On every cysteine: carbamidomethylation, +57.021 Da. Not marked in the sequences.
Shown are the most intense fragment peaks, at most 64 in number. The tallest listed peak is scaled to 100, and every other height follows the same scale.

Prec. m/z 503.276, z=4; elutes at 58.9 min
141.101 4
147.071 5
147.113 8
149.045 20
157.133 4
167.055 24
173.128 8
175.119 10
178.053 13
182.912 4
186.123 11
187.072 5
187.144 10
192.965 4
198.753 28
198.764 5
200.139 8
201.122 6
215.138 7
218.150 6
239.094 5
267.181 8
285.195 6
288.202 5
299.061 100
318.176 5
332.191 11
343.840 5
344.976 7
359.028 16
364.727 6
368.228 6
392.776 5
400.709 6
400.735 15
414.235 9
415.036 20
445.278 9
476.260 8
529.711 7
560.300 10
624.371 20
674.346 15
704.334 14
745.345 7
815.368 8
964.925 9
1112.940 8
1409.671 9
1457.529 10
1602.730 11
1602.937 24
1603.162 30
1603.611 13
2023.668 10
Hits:
#1 GKVEPLKLDGLGENDLNAK (prob. 99%)
Calculated mass: 2009.0793 Da
Explained intensity: 20%
Cleavages seen: 10 of 18
Observed mass: 2009.075 Da
Residues whose order the peaks leave open: G1-K2, P5-L6, K7-E13
Matched peaks:
147.113 y1 +K
218.150 y2 +A
332.191 y3 +N
445.278 y4 +L
560.300 y5 +D
674.346 y6 +N
186.123 b2 +GK
285.195 b3 +V
414.235 b4 +E
624.371 b6 +PL
200.139 y2-H2O
201.122 y2-NH3
267.181 b3-H2O

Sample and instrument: Derived from Schistosoma mansoni. Reanalysis of shotgun proteomics data from dissected esophageal fragments of adult Schistosoma mansoni worms, aimed at characterising esophageal gland proteins (such as MEG proteins) as potential vaccine antigens. The original design compared esophageal fragments with the posterior male body as a reference proteome. Sample conditions: material: esophageal fragment of adult worm; time: adult, 45 days after mouse infection. Cleavage enzyme: trypsin. MS/MS acquired on Q Exactive HF.